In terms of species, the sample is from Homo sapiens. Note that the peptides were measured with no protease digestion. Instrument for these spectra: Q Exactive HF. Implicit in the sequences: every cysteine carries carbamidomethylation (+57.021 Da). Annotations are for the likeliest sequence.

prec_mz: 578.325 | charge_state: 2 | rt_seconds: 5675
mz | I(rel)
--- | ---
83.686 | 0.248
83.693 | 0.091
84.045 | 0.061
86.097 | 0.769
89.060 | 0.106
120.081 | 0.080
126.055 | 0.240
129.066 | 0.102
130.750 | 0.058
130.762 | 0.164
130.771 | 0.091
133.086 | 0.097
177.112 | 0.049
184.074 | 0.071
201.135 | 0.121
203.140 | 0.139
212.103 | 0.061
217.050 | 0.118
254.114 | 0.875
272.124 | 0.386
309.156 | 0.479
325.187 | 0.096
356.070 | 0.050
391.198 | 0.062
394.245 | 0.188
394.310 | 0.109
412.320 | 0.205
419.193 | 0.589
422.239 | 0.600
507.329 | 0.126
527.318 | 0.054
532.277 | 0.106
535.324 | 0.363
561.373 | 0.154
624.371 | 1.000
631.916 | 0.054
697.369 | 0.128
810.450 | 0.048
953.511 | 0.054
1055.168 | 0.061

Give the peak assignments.
203.140: y2 +LA | 527.318: y5 +PNL | 624.371: y6 +P | 272.124: b2 +(ac)-TQ | 419.193: b3 +F | 532.277: b4 +L | 953.511: b8 | 254.114: b2-18 | 391.198: a3 | 212.103: int PN | 309.156: int PPN | 325.187: int PNL | 422.239: int LPPN | 535.324: int PPNLL | 84.045: Imm-Q-17 | 86.097: Imm-L/I | 120.081: Imm-F

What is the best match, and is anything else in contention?
(ac)-TQFLPPNLLA (0.99)

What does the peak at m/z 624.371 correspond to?
The peak at m/z 624.371 comes from y6, that is, the last 6 residues (PPNLLA), charge 1+.

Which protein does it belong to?
U1 small nuclear ribonucleoprotein 70 kDa (SNRNP70, P08621), residues 2 to 11.

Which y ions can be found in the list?
y2, y5 and y6.